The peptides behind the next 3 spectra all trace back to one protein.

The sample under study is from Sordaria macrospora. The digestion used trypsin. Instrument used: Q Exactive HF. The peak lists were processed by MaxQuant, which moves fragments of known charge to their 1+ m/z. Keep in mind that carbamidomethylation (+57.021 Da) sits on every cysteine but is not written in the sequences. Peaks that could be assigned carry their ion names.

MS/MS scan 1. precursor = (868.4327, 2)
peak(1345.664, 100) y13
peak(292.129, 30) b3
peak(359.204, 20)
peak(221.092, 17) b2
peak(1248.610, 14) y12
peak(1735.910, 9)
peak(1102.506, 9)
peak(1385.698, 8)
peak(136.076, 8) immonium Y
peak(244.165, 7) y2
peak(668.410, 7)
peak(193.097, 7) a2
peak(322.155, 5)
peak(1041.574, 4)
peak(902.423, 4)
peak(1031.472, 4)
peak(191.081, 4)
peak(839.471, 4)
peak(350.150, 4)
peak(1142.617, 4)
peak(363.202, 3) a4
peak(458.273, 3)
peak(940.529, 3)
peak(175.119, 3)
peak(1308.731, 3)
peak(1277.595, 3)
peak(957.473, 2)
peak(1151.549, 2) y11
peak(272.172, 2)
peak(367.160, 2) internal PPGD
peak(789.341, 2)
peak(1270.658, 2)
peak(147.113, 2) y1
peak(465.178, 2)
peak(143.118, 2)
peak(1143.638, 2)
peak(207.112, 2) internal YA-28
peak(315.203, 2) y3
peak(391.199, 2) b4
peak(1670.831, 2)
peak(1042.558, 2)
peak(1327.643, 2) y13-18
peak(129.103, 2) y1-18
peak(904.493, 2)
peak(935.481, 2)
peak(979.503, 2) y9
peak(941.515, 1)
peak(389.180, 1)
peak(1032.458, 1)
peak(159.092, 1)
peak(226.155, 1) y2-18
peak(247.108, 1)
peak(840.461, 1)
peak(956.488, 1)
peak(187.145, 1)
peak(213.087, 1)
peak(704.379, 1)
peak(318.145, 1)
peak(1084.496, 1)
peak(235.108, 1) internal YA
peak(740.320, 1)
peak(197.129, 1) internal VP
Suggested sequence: GYAVPPGDTYSAIEAPK [very high, 99%]

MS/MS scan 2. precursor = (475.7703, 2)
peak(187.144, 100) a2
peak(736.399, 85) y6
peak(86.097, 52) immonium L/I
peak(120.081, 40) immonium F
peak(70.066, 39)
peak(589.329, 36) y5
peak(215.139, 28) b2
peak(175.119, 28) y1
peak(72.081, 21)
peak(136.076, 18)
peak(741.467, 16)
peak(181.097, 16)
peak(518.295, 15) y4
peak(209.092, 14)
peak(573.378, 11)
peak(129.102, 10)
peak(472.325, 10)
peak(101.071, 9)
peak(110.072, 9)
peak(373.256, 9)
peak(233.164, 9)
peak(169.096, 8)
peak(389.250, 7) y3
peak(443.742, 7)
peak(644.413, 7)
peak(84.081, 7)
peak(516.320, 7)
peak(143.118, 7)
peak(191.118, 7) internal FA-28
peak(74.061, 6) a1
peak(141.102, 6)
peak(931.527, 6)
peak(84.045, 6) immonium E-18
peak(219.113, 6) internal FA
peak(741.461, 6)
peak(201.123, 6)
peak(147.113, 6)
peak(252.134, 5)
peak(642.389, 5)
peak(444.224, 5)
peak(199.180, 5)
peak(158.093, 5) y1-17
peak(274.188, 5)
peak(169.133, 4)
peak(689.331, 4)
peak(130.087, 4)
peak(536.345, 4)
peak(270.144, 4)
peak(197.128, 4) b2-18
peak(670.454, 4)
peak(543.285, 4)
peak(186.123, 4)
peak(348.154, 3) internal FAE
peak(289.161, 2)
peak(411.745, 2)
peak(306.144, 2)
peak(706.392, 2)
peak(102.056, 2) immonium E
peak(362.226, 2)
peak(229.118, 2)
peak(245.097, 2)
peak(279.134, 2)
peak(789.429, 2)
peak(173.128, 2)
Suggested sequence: TLFAEITR [very high, 99%]

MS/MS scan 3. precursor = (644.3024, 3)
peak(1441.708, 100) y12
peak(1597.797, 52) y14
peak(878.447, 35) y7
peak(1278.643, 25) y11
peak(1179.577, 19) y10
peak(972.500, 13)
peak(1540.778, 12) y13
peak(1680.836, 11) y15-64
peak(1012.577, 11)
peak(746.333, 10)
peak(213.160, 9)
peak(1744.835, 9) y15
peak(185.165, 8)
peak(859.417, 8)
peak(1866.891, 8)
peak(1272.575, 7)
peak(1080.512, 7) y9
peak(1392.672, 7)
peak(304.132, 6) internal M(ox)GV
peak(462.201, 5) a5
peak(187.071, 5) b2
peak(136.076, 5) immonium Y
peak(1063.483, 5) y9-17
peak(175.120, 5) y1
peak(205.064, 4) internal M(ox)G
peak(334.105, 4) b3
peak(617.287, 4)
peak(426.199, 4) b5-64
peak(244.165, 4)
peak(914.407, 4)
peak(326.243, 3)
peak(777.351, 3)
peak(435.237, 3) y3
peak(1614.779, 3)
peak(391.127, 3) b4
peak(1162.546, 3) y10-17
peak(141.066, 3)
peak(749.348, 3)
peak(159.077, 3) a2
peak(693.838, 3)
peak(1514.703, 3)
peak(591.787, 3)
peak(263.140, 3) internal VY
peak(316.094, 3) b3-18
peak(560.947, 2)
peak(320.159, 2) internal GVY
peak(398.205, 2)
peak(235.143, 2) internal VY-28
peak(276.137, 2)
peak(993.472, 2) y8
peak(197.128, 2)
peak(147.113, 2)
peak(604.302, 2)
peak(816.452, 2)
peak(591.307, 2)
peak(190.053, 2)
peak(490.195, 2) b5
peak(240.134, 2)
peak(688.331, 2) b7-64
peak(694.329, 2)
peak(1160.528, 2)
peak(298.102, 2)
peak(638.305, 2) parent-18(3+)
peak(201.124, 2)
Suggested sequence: GEM(ox)GVYVVSDGTERPYR [very high, 99%]

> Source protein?
NADH-quinone oxidoreductase subunit D domain-containing protein (SMACR_05824, A0A8S8ZMT9).

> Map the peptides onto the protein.
TLFAEITR (187-194), GYAVPPGDTYSAIEAPK (403-419), GEMGVYVVSDGTERPYR (420-436).

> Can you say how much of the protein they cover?
42 of 478 residues, which is 9%.